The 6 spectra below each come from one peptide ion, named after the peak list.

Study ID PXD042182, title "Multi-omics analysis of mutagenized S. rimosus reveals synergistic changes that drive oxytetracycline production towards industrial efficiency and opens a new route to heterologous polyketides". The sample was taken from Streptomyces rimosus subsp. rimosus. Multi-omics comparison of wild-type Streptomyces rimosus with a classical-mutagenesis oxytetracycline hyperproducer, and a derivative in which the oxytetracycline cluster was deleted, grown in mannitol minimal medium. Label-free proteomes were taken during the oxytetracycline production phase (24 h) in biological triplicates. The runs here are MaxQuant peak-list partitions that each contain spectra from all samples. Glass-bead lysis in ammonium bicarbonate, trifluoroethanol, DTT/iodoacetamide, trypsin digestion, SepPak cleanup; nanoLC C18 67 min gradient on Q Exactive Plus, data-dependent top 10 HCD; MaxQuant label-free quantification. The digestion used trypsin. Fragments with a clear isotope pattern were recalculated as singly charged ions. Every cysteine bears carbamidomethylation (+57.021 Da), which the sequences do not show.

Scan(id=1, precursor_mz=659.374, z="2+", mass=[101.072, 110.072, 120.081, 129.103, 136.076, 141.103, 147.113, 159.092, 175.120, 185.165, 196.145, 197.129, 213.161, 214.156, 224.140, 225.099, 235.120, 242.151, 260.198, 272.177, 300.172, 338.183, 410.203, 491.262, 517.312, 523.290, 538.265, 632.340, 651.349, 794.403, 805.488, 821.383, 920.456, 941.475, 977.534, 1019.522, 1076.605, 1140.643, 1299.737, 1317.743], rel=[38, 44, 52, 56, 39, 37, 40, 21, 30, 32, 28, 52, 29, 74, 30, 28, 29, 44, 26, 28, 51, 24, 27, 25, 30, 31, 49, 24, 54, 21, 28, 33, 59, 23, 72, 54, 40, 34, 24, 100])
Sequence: QLVGDGELFVLK (prob. 0.90)
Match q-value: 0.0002
Protein: LexA repressor (lexA2, A0ABY3YYS8)
Position in protein: 170-181
Annotation:
mz,ion
1317.743,parent
214.156,a2
977.534,y9
129.103,y1-H2O
120.081,imm. F
242.151,b2
1076.605,y10
147.113,y1
101.072,a1
224.140,b2-H2O
805.488,y7
260.198,y2
941.475,b9-H2O
794.403,b8-H2O

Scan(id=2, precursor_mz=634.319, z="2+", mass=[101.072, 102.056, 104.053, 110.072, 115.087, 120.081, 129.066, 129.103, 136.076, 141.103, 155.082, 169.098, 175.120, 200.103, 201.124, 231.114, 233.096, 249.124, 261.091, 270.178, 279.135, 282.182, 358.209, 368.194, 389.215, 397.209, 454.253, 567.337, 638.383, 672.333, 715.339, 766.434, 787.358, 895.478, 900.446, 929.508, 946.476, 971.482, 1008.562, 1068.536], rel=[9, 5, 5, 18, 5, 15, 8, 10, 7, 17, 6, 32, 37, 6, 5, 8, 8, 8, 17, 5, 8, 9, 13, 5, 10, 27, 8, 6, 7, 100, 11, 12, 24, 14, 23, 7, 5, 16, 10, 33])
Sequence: AGAPALDPADVDR (prob. 0.99)
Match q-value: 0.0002
Protein: 16S/23S rRNA (Cytidine-2'-O)-methyltransferase TlyA (tlyA, A0ABY3ZAC3)
Position in protein: 249-261
Annotation:
mz,ion
672.333,y6
175.120,y1
1068.536,y10
169.098,AP internal
397.209,PALD internal
787.358,y7
900.446,y8
141.103,AP-CO internal
971.482,y9
389.215,y3
282.182,PAL internal
101.072,a2
129.066,b2
200.103,b3
368.194,b5

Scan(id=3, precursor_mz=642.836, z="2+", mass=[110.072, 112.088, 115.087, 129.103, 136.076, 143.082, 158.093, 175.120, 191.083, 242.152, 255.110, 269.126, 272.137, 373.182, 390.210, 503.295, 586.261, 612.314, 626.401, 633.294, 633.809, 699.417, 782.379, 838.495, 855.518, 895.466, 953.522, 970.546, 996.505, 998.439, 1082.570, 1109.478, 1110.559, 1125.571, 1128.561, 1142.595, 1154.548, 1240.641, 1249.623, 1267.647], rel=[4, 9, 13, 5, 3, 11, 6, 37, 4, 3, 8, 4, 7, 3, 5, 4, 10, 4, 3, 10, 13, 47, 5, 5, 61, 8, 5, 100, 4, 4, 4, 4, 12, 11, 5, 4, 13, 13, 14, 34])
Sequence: AAGDDRPVLTNR (prob. 0.99)
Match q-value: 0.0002
Protein: catalase (katA1, A0ABY3YXX9)
Position in protein: 10-21
Annotation:
mz,ion
970.546,y8
855.518,y7
699.417,y6
175.120,y1
115.087,a2
1110.559,b11
1125.571,y10-NH3
143.082,b2
586.261,b6
112.088,imm. R-NH3
895.466,b9
272.137,y2-NH3
158.093,y1-NH3
838.495,y7-NH3
782.379,b8
953.522,y8-NH3
390.210,y3
996.505,b10
1142.595,y10
503.295,y4
373.182,y3-NH3

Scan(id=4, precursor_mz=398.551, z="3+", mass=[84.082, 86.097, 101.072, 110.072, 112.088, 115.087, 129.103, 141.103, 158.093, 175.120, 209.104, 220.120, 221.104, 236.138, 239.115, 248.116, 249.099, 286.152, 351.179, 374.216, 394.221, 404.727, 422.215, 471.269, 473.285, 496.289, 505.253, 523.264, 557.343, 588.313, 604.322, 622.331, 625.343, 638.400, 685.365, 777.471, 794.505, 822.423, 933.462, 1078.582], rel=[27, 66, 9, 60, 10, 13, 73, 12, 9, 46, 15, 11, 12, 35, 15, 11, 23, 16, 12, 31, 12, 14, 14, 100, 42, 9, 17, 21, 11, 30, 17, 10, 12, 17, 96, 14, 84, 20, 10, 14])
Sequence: AAAHATVTPAQR (prob. 0.99)
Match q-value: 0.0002
Protein: N-substituted formamide deformylase (nfdA, A0ABY3YWW7)
Position in protein: 190-201
Annotation:
mz,ion
471.269,y4
110.072,imm. H
175.120,y1
236.138,y4++
374.216,y3
523.264,b6
604.322,b7-H2O
505.253,b6-H2O
286.152,y2-NH3
422.215,b5
115.087,a2
394.221,a5
351.179,b4
622.331,b7
112.088,imm. R-NH3
101.072,imm. Q
158.093,y1-NH3

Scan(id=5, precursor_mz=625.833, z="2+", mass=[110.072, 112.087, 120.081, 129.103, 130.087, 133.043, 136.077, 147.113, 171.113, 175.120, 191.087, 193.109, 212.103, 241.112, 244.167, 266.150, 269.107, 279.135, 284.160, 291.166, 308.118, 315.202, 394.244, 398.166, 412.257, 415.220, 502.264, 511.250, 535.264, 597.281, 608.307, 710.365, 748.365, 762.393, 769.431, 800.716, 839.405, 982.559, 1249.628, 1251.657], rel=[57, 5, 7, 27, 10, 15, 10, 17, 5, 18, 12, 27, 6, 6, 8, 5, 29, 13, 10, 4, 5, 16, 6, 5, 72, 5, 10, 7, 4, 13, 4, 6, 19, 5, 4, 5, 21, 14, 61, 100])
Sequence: HMGTAVLEPPAK (prob. 0.99)
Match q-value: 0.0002
Protein: Phosphoenolpyruvate-protein phosphotransferase (ptsI, A0ABY3ZB37)
Position in protein: 21-32
Annotation:
mz,ion
412.257,y4
110.072,imm. H
269.107,b2
129.103,y1-H2O
839.405,b8
147.113,y1
315.202,y3
982.559,y10
597.281,b6
130.087,y1-NH3
394.244,y4-H2O
710.365,b7
241.112,a2
308.118,b3-H2O
266.150,PPA internal

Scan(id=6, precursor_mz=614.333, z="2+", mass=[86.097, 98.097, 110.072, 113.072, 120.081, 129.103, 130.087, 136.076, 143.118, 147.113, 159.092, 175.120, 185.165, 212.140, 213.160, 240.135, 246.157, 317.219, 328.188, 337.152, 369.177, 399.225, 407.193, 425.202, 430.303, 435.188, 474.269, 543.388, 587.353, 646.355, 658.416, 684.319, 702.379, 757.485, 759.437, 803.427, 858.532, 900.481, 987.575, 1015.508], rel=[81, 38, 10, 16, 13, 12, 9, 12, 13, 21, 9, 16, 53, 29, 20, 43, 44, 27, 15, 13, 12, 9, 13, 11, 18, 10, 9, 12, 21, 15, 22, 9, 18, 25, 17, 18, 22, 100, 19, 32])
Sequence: VLDPTDLIDAR (prob. 0.99)
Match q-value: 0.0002
Protein: Methionine--tRNA ligase (metG, A0ABY3Z3T8)
Position in protein: 162-172
Annotation:
mz,ion
900.481,y8
86.097,imm. L/I
185.165,a2
246.157,y2
1015.508,y9
587.353,y5
213.160,b2
803.427,y7
702.379,y6
175.120,y1
328.188,b3
474.269,y4